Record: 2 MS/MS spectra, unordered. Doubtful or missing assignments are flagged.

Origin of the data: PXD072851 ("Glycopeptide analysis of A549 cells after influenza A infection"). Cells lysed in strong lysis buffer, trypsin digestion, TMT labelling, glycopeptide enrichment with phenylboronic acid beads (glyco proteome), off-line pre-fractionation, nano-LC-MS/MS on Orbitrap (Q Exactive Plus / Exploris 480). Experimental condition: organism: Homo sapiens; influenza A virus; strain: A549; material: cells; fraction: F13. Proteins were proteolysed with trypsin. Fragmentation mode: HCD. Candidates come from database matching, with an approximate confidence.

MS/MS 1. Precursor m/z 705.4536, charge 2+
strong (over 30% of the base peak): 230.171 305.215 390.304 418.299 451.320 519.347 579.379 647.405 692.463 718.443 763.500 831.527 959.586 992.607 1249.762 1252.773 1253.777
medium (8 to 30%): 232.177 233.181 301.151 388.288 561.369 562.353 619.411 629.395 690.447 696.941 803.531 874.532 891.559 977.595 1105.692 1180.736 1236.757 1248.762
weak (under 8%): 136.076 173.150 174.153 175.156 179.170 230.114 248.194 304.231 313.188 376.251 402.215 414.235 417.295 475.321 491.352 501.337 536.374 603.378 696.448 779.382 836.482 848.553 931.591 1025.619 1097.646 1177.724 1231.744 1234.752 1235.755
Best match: (tmtpro)-LTQAIQK(tmtpro) 50%; (tmtpro)-ITQALQK(tmtpro) 50%
The sequence fits with Ile and with Leu.
Peak identities (first sequence): 718.443: b4 | 418.299: b1 | 579.379: y2 | 451.320: y1 | 831.527: b5 | 647.405: b3 | 305.215: whole tag | 692.463: y3 | 390.304: a1 | 763.500: y4 | 992.607: y6 | 519.347: b2 | 959.586: b6 | 562.353: y2-NH3 | 891.559: y5 | 690.447: a4 | 803.531: a5 | 629.395: b3-H2O | 301.151: internal TQA | 619.411: a3 | 696.941: parent-NH3++ | 874.532: y5-NH3 | 561.369: y2-H2O | 501.337: b2-H2O | 414.235: internal TQAI | 696.448: parent-H2O++ | 230.114: internal TQ | 931.591: a6 | 491.352: a2 | 313.188: internal QAI

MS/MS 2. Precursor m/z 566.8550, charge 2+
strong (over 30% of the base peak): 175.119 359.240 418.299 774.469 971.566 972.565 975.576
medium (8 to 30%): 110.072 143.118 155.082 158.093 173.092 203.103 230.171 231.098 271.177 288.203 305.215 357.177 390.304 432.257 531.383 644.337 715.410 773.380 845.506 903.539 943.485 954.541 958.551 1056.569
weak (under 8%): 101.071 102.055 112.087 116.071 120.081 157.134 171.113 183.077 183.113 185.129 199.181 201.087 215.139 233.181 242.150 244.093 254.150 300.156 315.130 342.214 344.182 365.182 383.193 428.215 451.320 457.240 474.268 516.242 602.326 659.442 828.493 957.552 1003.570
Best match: (tmtpro)-LLQDAIR 50%; (tmtpro)-LLQDALR 45%
The sequence fits with Ile and with Leu.
Peak identities (first sequence): 359.240: y3 | 175.119: y1 | 774.469: b4 | 418.299: b1 | 531.383: b2 | 845.506: b5 | 715.410: y6 | 158.093: y1-NH3 | 305.215: whole tag | 390.304: a1 | 271.177: y2-NH3 | 357.177: internal LQD | 288.203: y2 | 428.215: internal LQDA | 659.442: b3 | 474.268: y4 | 602.326: y5 | 112.087: imm R-NH3 | 315.130: internal QDA | 342.214: y3-NH3 | 101.071: imm Q | 457.240: y4-NH3 | 300.156: internal DAI